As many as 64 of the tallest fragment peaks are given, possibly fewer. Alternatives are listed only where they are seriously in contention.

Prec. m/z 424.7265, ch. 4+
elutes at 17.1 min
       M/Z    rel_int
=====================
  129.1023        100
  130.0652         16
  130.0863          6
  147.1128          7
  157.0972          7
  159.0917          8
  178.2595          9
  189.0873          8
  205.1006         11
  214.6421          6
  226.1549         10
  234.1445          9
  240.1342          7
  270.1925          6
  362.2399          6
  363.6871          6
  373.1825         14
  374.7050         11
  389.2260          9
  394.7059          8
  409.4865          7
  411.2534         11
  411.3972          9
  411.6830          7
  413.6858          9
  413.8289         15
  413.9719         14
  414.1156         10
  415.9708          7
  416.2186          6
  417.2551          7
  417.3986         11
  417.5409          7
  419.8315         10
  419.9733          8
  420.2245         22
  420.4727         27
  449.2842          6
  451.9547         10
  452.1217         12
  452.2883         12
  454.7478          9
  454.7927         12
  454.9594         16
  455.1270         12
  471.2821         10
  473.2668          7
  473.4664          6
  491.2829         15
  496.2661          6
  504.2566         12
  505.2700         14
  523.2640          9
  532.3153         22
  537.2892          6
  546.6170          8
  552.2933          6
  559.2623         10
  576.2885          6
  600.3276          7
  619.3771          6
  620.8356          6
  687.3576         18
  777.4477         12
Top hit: SERWKTMSAKEKSK (confident, 99%)
Mass error: -0.3 ppm | Intensity explained: 47% | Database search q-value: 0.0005 | Protein: High mobility group protein B2 (HMGB2, P26583) | Residues: 46-59 | Organism: Homo sapiens | Observed mass: 1694.877 Da | Residues the ladder does not order: S1-R3, S8-A9
Explained peaks: 147.1128: y1 +K | 234.1445: y2 +S | 362.2399: y3 +K | 491.2829: y4 +E | 619.3771: y5 +K | 777.4477: y7 +SA | 389.2260: y7^2 | 454.7478: y8^2 +M | 505.2700: y9^2 +T | 373.1825: b3 +SER | 559.2623: b4 +W | 687.3576: b5 +K | 394.7059: b6^2 +T | 129.1023: y1-18 | 130.0863: y1-17 | 473.2668: y4-18 | 496.2661: y9-18^2 | 189.0873: a2 | 420.2245: precursor-18^4 | 420.4727: precursor-17^4 | 471.2821: internal RWK | 600.3276: internal ERWK | 159.0917: Imm-W

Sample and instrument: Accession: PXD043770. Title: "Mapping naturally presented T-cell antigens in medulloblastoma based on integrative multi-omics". The sample derives from Homo sapiens. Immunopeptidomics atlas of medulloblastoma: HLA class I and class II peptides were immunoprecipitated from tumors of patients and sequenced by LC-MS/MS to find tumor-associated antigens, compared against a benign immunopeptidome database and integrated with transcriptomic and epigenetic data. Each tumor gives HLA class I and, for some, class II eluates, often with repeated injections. Sample details: material: brain tumor tissue; clinical group: medulloblastoma; extract: HLA class II immunoprecipitation (Tü39 and L243). The peptides were measured without protease digestion. These are HCD spectra acquired on Orbitrap Fusion Lumos.